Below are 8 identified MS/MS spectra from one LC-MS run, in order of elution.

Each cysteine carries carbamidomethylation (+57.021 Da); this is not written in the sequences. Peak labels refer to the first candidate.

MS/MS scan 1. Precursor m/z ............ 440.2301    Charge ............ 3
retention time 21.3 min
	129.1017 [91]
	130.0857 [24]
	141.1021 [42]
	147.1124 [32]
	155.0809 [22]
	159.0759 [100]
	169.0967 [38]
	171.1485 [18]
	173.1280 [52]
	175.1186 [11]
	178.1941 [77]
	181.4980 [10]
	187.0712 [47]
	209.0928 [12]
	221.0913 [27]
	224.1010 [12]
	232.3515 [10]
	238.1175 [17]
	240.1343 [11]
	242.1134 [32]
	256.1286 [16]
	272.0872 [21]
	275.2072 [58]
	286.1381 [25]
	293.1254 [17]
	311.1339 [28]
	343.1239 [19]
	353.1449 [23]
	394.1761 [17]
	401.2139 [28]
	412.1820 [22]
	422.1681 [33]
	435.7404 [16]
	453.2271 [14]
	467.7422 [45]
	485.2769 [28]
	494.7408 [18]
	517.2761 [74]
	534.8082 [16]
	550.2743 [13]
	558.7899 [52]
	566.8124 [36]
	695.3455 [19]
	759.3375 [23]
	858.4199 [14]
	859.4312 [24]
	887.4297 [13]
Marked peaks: 147.1124 (y1 +K); 275.2072 (y2 +K); 467.7422 (y8++); 517.2761 (y9++ +V); 566.8124 (y10++ +V); 187.0712 (b2 +DA); 286.1381 (b3 +V); 129.1017 (y1-H2O); 130.0857 (y1-NH3); 435.7404 (y8-CH4SO++); 485.2769 (y9-CH4SO++); 534.8082 (y10-CH4SO++); 159.0759 (a2)
Candidates: {"DAVVGRPSM[+15.9949]DKK": "fairly high, 90%"}
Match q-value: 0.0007
Protein match: Atlastin-3 (ATL3, Q6DD88)

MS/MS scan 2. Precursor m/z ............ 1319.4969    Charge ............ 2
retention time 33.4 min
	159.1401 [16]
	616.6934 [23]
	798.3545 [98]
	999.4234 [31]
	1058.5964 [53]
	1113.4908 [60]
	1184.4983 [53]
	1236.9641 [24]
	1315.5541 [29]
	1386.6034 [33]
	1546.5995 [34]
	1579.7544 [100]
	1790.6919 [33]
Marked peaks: 798.3545 (y7); 999.4234 (y9 +SN); 1113.4908 (y10 +N); 1184.4983 (y11 +A); 1315.5541 (y12 +M); 1386.6034 (y13 +A); 1546.5995 (y14 +C); 1790.6919 (y16 +DE)
Candidates: {"GADCTEDVDECAMANSNPCEHAGK": "fairly high, 90%"}
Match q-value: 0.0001
Protein match: Neurogenic locus notch homolog protein 2 (NOTCH2, Q04721)

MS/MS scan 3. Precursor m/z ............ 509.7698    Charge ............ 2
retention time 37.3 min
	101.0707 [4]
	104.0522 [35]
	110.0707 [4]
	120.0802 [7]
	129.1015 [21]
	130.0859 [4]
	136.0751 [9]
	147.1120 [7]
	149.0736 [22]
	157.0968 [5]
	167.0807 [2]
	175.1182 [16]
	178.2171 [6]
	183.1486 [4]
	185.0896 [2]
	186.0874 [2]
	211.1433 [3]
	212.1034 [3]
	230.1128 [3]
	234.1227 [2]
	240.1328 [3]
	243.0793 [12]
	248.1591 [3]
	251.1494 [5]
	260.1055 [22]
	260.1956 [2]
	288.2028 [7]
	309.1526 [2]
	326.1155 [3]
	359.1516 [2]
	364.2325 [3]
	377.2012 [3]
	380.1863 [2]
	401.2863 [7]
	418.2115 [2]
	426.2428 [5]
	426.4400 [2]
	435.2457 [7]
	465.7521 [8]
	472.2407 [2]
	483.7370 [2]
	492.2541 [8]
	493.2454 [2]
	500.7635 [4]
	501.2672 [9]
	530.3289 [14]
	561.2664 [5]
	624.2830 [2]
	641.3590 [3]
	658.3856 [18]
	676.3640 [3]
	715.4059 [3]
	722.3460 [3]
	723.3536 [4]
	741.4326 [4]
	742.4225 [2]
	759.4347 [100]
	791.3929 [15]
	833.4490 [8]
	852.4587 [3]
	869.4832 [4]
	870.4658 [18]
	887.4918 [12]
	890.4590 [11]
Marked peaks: 175.1182 (y1 +R); 288.2028 (y2 +L); 401.2863 (y3 +I); 530.3289 (y4 +E); 658.3856 (y5 +Q); 759.4347 (y6 +T); 887.4918 (y7 +Q); 260.1055 (b2 +MQ); 641.3590 (y5-NH3); 869.4832 (y7-H2O); 870.4658 (y7-NH3); 435.2457 (y7-H2O++); 243.0793 (b2-NH3); 500.7635 (prec-H2O++); 212.1034 (QT-H2O internal); 230.1128 (QT internal); 472.2407 (TQEI internal); 101.0707 (Imm-Q); 104.0522 (Imm-M)
Candidates: {"MQTQEILR": "high, 99%"}
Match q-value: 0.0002
Protein match: Long-chain-fatty-acid--CoA ligase 6 (ACSL6, Q9UKU0)
Probably co-isolated: KVDWLTEK, charge 2, m/z 509.78; its peaks: 147.1120 (y1); 377.2012 (y3); 676.3640 (y5); 791.3929 (y6); 890.4590 (y7)

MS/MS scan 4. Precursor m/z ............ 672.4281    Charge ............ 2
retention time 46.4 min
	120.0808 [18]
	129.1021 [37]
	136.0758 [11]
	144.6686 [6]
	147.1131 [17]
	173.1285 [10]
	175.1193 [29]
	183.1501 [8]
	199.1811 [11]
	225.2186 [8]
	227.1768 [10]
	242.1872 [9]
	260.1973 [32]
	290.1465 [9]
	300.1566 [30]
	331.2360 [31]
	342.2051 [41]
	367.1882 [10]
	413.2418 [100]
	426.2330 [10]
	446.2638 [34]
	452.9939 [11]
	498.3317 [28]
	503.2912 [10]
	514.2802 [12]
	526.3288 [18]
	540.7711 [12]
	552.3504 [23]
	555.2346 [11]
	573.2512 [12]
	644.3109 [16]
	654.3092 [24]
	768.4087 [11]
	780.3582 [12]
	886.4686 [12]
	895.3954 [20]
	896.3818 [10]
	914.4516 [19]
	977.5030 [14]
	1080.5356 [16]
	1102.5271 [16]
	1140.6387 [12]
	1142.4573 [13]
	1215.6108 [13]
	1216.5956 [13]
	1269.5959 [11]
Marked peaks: 147.1131 (y1 +K); 300.1566 (b3 +VAE); 413.2418 (b4 +L); 129.1021 (y1-H2O); 120.0808 (Imm-F)
Candidates: {"VAELVRFLLRK": "fairly high, 85%", "another sequence or form": "very low, 15%"}
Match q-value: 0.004
Protein match: Melanoma-associated antigen 8 (MAGEA8, P43361)

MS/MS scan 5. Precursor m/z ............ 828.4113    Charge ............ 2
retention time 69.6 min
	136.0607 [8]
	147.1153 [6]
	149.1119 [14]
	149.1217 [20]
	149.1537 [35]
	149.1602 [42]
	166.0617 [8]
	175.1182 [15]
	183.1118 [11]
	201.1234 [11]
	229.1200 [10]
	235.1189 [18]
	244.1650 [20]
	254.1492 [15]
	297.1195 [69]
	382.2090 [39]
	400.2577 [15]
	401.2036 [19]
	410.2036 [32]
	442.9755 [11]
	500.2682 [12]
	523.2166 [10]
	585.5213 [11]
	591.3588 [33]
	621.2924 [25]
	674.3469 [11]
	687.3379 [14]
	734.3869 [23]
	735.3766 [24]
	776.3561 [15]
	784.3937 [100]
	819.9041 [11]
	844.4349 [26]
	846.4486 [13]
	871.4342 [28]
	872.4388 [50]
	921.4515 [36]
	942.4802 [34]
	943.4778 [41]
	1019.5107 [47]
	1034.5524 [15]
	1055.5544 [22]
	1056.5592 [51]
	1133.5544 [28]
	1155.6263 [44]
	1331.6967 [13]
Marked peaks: 175.1182 (y1 +R); 687.3379 (y7); 784.3937 (y8 +P); 921.4515 (y9 +H); 1034.5524 (y10 +L); 229.1200 (b2 +LD); 523.2166 (b4 +MY); 735.3766 (b6 +VL); 872.4388 (b7 +H); 201.1234 (a2); 844.4349 (a7); 819.9041 (prec-NH3++); 410.2036 (PPSAG internal)
Candidates: {"LDMYVLHPPSAGAER": "high, 99%"}
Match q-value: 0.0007
Protein match: Microtubule-associated protein 1S (MAP1S, Q66K74)
Probably co-isolated: VTAEVVLAHLGGGSTSR, charge 2, m/z 827.45; its peaks: 401.2036 (b4); 500.2682 (b5); 621.2924 (y7); 871.4342 (y9); 942.4802 (y10); 1055.5544 (y11)

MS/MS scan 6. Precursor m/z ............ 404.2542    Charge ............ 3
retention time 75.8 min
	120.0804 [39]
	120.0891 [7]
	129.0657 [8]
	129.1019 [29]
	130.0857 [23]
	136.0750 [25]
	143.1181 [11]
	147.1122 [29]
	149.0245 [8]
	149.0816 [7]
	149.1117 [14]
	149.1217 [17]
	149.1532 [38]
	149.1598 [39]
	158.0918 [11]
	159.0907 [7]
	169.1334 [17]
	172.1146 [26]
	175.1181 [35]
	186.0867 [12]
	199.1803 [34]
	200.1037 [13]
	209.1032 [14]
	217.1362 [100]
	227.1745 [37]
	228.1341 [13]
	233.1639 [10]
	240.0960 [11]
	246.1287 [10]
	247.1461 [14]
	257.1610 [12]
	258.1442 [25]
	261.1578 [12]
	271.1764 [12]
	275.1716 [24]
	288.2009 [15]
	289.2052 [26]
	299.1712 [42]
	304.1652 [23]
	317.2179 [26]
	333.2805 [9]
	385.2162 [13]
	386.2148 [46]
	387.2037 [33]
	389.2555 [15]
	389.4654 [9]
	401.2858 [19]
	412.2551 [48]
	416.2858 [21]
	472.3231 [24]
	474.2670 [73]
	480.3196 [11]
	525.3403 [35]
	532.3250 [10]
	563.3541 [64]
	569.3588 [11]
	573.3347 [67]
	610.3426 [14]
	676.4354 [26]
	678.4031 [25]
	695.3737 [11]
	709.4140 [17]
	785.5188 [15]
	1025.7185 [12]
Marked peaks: 147.1122 (y1 +K); 275.1716 (y2 +Q); 474.2670 (y4 +AQ); 573.3347 (y5 +V); 227.1745 (b2 +II); 525.3403 (b5 +LNA); 129.1019 (y1-H2O); 130.0857 (y1-NH3); 257.1610 (y2-H2O); 258.1442 (y2-NH3); 385.2162 (y3-H2O); 199.1803 (a2); 299.1712 (LNA internal); 412.2551 (ILNA internal)
Candidates: {"IILNALVAQQK": "high, 99%"}
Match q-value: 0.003
Protein match: Acyl-CoA:lysophosphatidylglycerol acyltransferase 1 (LPGAT1, Q92604)

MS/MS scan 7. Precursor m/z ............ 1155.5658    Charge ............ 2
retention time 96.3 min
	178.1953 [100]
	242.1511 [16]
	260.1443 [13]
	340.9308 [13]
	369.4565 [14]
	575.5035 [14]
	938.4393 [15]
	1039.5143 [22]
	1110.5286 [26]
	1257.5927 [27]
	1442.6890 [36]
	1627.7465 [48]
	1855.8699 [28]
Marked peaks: 938.4393 (y8); 1039.5143 (y9 +T); 1110.5286 (y10 +A); 1257.5927 (y11 +F); 1442.6890 (y13 +GQ); 1627.7465 (y15 +NA); 1855.8699 (y17 +EV); 242.1511 (b2 +IQ)
Candidates: {"IQNVEVNAGQFATFQCSAIGR": "fairly high, 90%"}
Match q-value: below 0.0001
Protein match: Receptor-type tyrosine-protein phosphatase mu (PTPRM, P28827)

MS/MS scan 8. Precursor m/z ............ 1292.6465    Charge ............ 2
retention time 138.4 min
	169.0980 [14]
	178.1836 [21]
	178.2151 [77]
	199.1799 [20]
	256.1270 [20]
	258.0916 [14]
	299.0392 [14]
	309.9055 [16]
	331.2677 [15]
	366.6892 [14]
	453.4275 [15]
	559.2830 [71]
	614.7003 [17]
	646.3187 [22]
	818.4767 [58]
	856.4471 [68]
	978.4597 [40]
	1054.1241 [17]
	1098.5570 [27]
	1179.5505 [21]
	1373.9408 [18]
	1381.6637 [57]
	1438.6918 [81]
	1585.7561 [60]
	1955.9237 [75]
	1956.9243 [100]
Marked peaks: 559.2830 (y5); 646.3187 (y6 +S); 856.4471 (y8 +PL); 1098.5570 (y10 +NQ); 1381.6637 (y13 +PGE); 1438.6918 (y14 +G); 1585.7561 (y15 +F); 1955.9237 (y18 +PCI); 978.4597 (y18++); 1179.5505 (y22++); 199.1799 (a2); 169.0980 (PA internal); 256.1270 (PAS internal); 258.0916 (PC internal); 1956.9243 (y18 M+1)
Candidates: {"LLPASFPCIFGPGENQPLSPEASR": "fairly high, 90%"}
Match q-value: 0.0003
Protein match: 5-oxoprolinase (OPLAH, O14841)

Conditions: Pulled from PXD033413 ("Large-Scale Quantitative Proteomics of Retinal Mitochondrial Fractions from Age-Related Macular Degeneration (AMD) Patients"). Taxon: Homo sapiens. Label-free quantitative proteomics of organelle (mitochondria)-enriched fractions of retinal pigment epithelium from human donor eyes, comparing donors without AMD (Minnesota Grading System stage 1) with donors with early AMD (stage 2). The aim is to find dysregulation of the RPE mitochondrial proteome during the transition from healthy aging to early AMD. The sample: material: retinal pigment epithelium, organelle-enriched fraction; clinical group: early AMD (Minnesota Grading System stage 2). Peptides were produced with trypsin as the protease. Instrument for these spectra: Orbitrap Fusion Lumos.